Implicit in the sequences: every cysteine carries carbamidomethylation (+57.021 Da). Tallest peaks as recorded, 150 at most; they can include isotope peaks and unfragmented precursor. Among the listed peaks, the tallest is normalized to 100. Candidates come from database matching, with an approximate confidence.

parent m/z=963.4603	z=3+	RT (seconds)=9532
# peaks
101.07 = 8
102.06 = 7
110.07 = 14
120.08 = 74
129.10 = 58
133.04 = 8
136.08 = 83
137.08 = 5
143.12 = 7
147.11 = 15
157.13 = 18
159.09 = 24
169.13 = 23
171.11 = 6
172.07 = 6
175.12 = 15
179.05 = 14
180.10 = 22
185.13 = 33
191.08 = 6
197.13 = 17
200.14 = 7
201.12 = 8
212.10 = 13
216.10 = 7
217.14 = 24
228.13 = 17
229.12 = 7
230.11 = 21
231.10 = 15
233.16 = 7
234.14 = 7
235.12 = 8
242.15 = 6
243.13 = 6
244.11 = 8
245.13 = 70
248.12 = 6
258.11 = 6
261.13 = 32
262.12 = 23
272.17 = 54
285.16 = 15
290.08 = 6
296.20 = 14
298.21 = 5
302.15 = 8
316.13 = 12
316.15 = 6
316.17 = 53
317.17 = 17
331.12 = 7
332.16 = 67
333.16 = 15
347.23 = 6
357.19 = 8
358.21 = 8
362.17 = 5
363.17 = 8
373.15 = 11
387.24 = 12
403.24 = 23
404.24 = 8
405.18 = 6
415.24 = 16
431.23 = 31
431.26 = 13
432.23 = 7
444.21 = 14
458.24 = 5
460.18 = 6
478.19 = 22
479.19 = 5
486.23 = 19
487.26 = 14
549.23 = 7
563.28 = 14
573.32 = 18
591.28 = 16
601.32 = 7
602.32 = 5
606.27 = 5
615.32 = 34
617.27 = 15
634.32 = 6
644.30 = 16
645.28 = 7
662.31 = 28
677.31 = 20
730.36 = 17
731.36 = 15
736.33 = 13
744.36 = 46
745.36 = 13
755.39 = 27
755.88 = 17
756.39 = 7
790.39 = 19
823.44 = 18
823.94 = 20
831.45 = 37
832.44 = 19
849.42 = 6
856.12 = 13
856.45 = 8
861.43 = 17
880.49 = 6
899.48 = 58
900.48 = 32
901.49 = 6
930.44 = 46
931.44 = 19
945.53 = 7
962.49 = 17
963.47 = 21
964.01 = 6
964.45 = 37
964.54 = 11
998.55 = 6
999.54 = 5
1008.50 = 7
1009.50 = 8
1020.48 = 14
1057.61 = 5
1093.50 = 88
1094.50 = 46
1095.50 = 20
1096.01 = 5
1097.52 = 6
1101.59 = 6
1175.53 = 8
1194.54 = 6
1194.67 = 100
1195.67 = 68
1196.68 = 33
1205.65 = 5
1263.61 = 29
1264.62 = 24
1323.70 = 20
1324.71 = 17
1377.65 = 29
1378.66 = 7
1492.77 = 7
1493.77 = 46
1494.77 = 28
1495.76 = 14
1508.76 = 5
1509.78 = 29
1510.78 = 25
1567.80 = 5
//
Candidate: FNTDIAPYTTCLINGIYWEQNTPR with an M+1 precursor - 85% / something else - 15%
Chemical formula: C130H191N33O40S | Calculated mass: 2886.3647 Da | Intensity explained: 33% | Protein: Alpha-aminoadipic semialdehyde synthase, mitochondrial (AASS, Q9UDR5) | Protein positions: 295-318 | Taxon: Homo sapiens | Residues the ladder does not order: F1-N2, P7-I13, G15-I16, N21-T22
Labelled peaks: Q immonium (101.07); E immonium (102.06); F immonium (120.08); C(cam) immonium (133.04); Y immonium (136.08); Y immonium isotope (137.08); W immonium (159.09); y1 (175.12); b2-H2O (244.11); b2 (262.12); y2 (272.17); internal ING (285.16); internal NTD (331.12); internal PYT (362.17); b3 (363.17); internal NTDI (444.21); b4-H2O (460.18); b4 (478.19); internal YWE (479.19); y4 (487.26); a5 (563.28); b5 (591.28); y5 (615.32); a6 (634.32); b6-H2O (644.30); b6-NH3 (645.28); b6 (662.31); internal PYTTCL (736.33); y6 (744.36); y6 isotope (745.36); y7 (930.44); y7 isotope (931.44); y8 (1093.50); y8 isotope (1094.50); y8 2nd isotope (1095.50); y10 (1263.61); y10 isotope (1264.62); y11 (1377.65); y11 isotope (1378.66)
Likely also present: LMLGWEPVVPLEEGLNK (2+), giving y1 (147.11); b2 (245.13); b3 (358.21); b4 (415.24); y4 (431.26); b5 (601.32); b6 (730.36); y8 (899.48); y9 (998.55); y11 (1194.67); b13 (1493.77)

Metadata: Organism of origin: Homo sapiens. Recorded for this sample: method: strong cation exchange fractionation; extract: strong cation exchange peptide fraction; fraction: SCX fraction X. Protein cleavage by trypsin. Which fragmentation method? HCD.